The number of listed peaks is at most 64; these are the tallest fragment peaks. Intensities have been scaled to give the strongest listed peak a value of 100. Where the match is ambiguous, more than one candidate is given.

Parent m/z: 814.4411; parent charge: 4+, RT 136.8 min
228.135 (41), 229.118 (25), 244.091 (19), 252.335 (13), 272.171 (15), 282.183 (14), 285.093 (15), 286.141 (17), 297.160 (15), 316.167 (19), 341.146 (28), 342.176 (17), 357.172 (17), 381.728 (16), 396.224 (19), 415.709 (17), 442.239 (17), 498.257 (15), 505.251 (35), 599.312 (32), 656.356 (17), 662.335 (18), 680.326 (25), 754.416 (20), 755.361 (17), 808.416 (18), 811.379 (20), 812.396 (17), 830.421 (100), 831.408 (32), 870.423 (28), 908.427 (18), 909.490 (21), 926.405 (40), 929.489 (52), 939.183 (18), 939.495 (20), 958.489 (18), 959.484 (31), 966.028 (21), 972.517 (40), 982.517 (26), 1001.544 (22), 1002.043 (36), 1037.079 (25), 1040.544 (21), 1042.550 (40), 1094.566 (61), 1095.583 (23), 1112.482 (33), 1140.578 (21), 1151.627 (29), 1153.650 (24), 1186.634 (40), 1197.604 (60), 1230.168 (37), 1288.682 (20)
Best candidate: AGVNVGGLQSALDAAIHRLPQVQGTNEVQVGR
Certainty: fairly confident, 90%
Theoretical neutral mass: 3253.7280 Da
Intensity explained: 25%
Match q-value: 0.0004
Protein's organism: Cupriavidus metallidurans
Measured neutral mass: 3253.735 Da
Order taken from the database: A1-V3, V5-G6, G7-Q9, S10-L12, H17-Q21, V22-Q23, G24-R32
Annotation: 959.48 y9 | 1186.63 y11 | 909.49 y16^2+ | 966.03 y17^2+ | 1001.54 y18^2+ | 1037.08 y19^2+ | 1094.57 y20^2+ | 1230.17 y23^2+ | 228.14 b3 | 342.18 b4 | 498.26 b6 | 442.24 y4-17 | 1002.04 y18^2+ 13C
Probable second peptide in the scan: QRAEAVVVEGVGGFIVPLDMGAAR (3+, m/z 814.44): 505.25 y5 | 754.42 b7 | 830.42 y8 | 929.49 y9

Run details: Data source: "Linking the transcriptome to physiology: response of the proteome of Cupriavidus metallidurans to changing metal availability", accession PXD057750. organism=Cupriavidus metallidurans CH34. Sample details: medium: Tris-buffered mineral salt medium with sodium gluconate. The sample was digested using trypsin. Mass spectrometer Orbitrap Exploris 480, fragmentation HCD.